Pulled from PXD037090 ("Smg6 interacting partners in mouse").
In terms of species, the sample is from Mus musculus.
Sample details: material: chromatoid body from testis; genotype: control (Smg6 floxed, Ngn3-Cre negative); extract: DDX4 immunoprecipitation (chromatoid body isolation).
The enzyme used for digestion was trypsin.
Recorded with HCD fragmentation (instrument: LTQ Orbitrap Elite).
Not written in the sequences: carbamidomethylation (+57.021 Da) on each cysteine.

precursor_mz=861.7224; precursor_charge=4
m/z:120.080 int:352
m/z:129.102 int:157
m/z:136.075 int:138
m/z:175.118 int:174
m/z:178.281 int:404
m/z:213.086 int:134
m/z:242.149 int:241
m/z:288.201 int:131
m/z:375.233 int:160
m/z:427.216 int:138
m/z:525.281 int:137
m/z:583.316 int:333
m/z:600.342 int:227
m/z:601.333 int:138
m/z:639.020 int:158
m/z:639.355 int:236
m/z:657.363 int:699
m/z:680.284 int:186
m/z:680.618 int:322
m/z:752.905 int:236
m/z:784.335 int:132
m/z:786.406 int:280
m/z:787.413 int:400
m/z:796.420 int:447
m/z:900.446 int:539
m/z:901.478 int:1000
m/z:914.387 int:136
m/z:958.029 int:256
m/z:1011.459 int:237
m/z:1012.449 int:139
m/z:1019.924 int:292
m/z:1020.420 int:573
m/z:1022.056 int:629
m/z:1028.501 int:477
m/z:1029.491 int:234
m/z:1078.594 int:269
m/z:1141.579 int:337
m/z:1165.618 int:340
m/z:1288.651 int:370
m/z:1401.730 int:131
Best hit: NADGKRPVDLVPLESPLIQIFLQNEGPQSLR [0.99]
PTMs: none
Chemical formula: C153H251N43O47
Mass error: +0.9 ppm
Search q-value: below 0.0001
Protein: Ankyrin repeat and SOCS box protein 9 (Asb9, Q91ZT8)
Position in protein: 225-255
Protein's organism: Mus musculus
Precursor neutral mass: 3442.860 Da
Residues whose order the peaks leave open: N1-V11, P12-E14, P16-L17, P27-Q28
Fragment ions:
ion	m/z
y1+	175.118
y2+	288.201
y3+	375.233
y5+	600.342
y6+	657.363
y7+	786.406
y8+	900.446
y9+	1028.501
y10+	1141.579
y11+	1288.651
y12+	1401.730
b11+	1165.618
b11++	583.316
b14++	752.905
b15++	796.420
b17++	901.478
b17+++	601.333
b18++	958.029
b18+++	639.020
b19++	1022.056
b20++	1078.594
y6-H2O+	639.355
b15-H2O++	787.413
int(IQ)	242.149
int(PLES)	427.216
imm(F)	120.080